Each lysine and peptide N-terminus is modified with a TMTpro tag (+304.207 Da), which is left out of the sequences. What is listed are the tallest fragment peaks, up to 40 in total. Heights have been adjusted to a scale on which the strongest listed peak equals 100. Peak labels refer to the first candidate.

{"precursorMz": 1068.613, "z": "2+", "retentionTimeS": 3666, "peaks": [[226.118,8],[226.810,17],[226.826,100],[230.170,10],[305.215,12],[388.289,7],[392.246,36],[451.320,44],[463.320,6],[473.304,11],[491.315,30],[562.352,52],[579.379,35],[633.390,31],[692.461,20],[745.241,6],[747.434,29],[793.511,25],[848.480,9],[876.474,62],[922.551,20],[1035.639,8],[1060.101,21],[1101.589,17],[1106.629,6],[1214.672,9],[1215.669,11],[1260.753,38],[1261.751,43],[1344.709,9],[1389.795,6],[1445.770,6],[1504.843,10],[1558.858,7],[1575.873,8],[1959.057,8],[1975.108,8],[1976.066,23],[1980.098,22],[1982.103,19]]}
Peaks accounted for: PQ internal = 226.118; cleaved tag = 305.215; b1+ = 392.246; y1+ = 451.320; a2+ = 463.320; b2-H2O+ = 473.304; b2+ = 491.315; b3+ = 562.352; y2+ = 579.379; b4+ = 633.390; y3+ = 692.461; b5+ = 747.434; y4+ = 793.511; a6+ = 848.480; b6+ = 876.474; y5+ = 922.551; y6+ = 1035.639; parent-NH3++ = 1060.101; b8+ = 1101.589; b9+ = 1214.672; b9+ isotope = 1215.669; y8+ = 1260.753; y8+ isotope = 1261.751; y9+ = 1389.795
Ranked matches:
* SVAANEPQIETLQK, 99%
Modifications: only the fixed ones
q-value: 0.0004
Protein: 5'-nucleotidase (Bd3551, Q6MHJ1)
Position in protein: 368-381
Taxon: Bdellovibrio bacteriovorus
Order not shown by the fragments: P7-Q8

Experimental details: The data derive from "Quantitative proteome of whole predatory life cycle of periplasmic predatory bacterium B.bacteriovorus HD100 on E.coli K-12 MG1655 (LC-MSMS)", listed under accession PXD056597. Sample organism: Bdellovibrio bacteriovorus HD100. The sample: strain: HD100 and K-12 MG1655; material: cell pellet; genotype: wild type; medium: Ca/HEPES buffer. The enzyme used for digestion was trypsin. Analysis was carried out on Orbitrap Fusion Lumos.